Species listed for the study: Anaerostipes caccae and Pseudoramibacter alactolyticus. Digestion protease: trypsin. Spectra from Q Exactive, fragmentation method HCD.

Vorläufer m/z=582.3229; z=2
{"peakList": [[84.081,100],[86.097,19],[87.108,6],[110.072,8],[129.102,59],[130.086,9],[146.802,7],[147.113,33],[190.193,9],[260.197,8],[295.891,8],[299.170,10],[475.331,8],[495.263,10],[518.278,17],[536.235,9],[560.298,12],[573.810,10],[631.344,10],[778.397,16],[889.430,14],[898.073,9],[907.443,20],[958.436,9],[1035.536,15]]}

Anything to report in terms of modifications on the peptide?
No, none.

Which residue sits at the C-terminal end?
K = lysine.

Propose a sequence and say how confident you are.
* KKEFAGNELK	probable, 90%

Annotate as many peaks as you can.
84.081  immonium K-NH3
129.102  y1-H2O
147.113  y1
907.443  y8
86.097  immonium L/I
518.278  y9^2
778.397  y7
1035.536  y9
889.430  y8-H2O
560.298  y5
573.810  precursor-NH3^2
631.344  y6
130.086  y1-NH3
260.197  y2